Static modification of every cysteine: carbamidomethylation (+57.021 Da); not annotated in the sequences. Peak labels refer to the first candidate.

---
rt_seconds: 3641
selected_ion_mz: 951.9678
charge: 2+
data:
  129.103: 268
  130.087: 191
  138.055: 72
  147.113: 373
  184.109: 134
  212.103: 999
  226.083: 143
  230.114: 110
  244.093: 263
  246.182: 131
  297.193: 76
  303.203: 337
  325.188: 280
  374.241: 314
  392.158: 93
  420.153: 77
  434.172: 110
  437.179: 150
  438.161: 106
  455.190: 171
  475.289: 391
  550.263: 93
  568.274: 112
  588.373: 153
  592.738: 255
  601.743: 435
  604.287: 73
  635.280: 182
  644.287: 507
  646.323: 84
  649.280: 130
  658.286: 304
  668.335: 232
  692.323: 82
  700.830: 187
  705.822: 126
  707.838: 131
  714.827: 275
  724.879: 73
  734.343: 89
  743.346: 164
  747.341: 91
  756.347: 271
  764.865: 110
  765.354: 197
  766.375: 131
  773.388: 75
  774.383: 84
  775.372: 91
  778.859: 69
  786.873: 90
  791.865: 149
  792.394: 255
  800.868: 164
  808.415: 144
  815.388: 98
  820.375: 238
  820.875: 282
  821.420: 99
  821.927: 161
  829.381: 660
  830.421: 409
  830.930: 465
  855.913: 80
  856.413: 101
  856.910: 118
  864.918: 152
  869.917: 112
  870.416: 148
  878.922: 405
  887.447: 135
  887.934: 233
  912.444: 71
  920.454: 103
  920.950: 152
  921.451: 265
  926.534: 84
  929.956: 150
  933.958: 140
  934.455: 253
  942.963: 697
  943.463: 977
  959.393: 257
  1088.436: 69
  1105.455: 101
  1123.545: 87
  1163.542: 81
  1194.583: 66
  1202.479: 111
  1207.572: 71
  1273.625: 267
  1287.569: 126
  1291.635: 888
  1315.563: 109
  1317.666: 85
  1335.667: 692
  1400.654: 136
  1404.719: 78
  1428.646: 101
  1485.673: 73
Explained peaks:
147.113: y1 +K
246.182: y2 +V
303.203: y3 +G
374.241: y4 +A
475.289: y5 +T
588.373: y6 +I
1335.667: y13
668.335: y13++
724.879: y14++ +L
830.421: y16++ +PN
887.447: y17++ +N
244.093: b2 +EN
455.190: b4 +PN
568.274: b5 +L
921.451: b9
1088.436: b10 +E[+37.9469]
1202.479: b11 +N
1315.563: b12 +I
1428.646: b13 +I
129.103: y1-H2O
130.087: y1-NH3
773.388: y15-NH3++
821.420: y16-H2O++
226.083: b2-H2O
437.179: b4-H2O
438.161: b4-NH3
550.263: b5-H2O
775.372: b8-H2O
1287.569: a12
1400.654: a13
942.963: precursor-H2O++
943.463: precursor-NH3++
212.103: internal TAG-H2O
230.114: internal TAG
325.188: internal PNL
821.927: y16-H2O++ isotope
830.930: y16++ isotope
Hits: {"ENPNLPAGQENIITAGVK, carrying a calcium ion in place of two protons (+37.947 Da) at an undetermined site": "90%"}
Neutral mass: 1901.921 Da

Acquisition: Proteins were proteolysed with trypsin. Instrument and fragmentation method: Orbitrap Fusion Lumos, HCD.